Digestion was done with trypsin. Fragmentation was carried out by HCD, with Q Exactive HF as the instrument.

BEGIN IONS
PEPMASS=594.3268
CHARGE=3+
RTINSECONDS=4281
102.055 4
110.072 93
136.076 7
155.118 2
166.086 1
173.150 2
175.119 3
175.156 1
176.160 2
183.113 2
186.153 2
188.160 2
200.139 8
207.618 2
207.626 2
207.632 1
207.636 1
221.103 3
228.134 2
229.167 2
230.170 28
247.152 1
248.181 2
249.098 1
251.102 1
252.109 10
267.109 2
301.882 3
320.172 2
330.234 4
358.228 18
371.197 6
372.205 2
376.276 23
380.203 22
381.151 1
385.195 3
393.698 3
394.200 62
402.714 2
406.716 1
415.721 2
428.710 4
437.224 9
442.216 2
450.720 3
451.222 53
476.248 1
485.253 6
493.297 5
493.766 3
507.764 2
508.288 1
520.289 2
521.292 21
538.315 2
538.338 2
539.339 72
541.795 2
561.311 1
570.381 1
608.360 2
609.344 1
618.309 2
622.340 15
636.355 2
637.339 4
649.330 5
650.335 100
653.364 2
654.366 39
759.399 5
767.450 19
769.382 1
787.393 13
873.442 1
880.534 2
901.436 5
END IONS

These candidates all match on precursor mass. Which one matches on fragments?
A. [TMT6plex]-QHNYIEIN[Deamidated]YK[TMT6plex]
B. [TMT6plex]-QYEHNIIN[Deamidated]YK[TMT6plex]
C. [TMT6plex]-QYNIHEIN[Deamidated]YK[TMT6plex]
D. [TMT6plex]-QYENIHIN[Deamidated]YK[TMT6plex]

Choice B, [TMT6plex]-QYEHNIIN[Deamidated]YK[TMT6plex]. The b and y ions that match come to 6 for A, 13 for B, 7 for C and 8 for D.

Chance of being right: 0.99
Annotation:
* 102.055 = imm. E
* 110.072 = imm. H
* 136.076 = imm. Y
* 200.139 = internal NI-CO
* 228.134 = internal NI
* 230.170 = tag ion
* 249.098 = internal EH-H2O
* 252.109 = internal HN
* 267.109 = internal EH
* 330.234 = a1
* 358.228 = b1
* 376.276 = y1
* 381.151 = internal EHN
* 385.195 = b4-H2O++
* 394.200 = b4++
* 442.216 = b5-H2O++
* 451.222 = b5++
* 493.297 = a2
* 507.764 = b6++
* 521.292 = b2
* 539.339 = y2
* 622.340 = a3
* 636.355 = y3-H2O
* 637.339 = y3-NH3
* 650.335 = b3
* 654.366 = y3
* 759.399 = a4
* 767.450 = y4
* 769.382 = b4-H2O
* 787.393 = b4
* 873.442 = a5
* 880.534 = y5
* 901.436 = b5